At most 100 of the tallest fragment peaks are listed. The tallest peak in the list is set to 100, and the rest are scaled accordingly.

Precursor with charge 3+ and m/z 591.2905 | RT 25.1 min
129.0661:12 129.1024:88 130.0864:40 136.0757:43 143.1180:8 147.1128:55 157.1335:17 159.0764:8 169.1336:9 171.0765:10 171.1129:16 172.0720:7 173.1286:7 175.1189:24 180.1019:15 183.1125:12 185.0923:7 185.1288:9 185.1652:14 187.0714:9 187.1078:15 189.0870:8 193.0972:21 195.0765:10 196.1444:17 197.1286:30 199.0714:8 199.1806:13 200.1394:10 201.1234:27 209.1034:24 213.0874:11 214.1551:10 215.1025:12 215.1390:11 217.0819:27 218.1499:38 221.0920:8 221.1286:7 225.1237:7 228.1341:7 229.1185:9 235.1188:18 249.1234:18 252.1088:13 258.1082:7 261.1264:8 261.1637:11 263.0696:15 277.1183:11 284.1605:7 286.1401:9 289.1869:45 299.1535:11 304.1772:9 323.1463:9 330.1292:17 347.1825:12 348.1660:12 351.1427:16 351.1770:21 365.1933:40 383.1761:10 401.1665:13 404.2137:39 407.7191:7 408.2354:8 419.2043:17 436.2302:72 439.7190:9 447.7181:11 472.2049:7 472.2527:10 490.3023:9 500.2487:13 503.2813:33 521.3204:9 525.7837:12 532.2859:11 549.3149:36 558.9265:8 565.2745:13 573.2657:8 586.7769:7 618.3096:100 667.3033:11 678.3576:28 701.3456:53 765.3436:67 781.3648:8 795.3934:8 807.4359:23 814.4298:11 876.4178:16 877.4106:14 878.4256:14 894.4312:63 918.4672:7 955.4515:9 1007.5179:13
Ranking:
1. LNHAIETDLM[+15.9949]DVDAAK, probability 0.99
Mods: oxidation on M10; Formula: C74H122N20O28S; Precursor mass error: +2.2 ppm; Organism: Aliivibrio salmonicida; Order not shown by the fragments: L1-N2, T7-D8
What each peak is: {"y(1)-18": 129.1024, "y(1)-17": 130.0864, "y(1)": 147.1128, "int AI-28": 157.1335, "int DA-28": 159.0764, "int AI": 185.1288, "int DA": 187.0714, "int DV-28": 187.1078, "int TD-28": 189.0870, "int TD-18": 199.0714, "a(2)": 200.1394, "y(2)-17": 201.1234, "int HA": 209.1034, "int DV": 215.1025, "int TD": 217.0819, "y(2)": 218.1499, "b(2)": 228.1341, "int DL": 229.1185, "int NH": 252.1088, "int DAA": 258.1082, "int LM[+15.9949]": 261.1264, "int M[+15.9949]D": 263.0696, "int VDA": 286.1401, "y(3)": 289.1869, "int NHA": 323.1463, "int DVD": 330.1292, "b(3)-18": 347.1825, "b(3)-17": 348.1660, "y(7)-64^2+": 351.1770, "b(3)": 365.1933, "y(7)^2+": 383.1761, "int DVDA": 401.1665, "y(4)": 404.2137, "y(8)-64^2+": 407.7191, "a(4)": 408.2354, "b(4)-17": 419.2043, "b(4)": 436.2302, "y(8)^2+": 439.7190, "b(8)^2+": 447.7181, "y(5)": 503.2813, "a(5)": 521.3204, "b(5)-17": 532.2859, "b(5)": 549.3149, "y(6)": 618.3096, "b(6)": 678.3576, "y(7)-64": 701.3456, "y(7)": 765.3436, "y(8)-64": 814.4298, "b(8)-18": 876.4178, "b(8)-17": 877.4106, "y(8)": 878.4256, "b(8)": 894.4312, "b(9)": 1007.5179}

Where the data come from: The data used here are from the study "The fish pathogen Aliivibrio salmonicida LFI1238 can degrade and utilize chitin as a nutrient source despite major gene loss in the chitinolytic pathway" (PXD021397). The biological material was derived from Aliivibrio salmonicida LFI1238. Experimental condition: strain: LFI1238; medium: minimal medium with 1% beta-chitin as sole carbon source; time: mid-exponential phase. Protease for the digest: trypsin. Peptides were fragmented with HCD and the spectra were recorded on Q Exactive.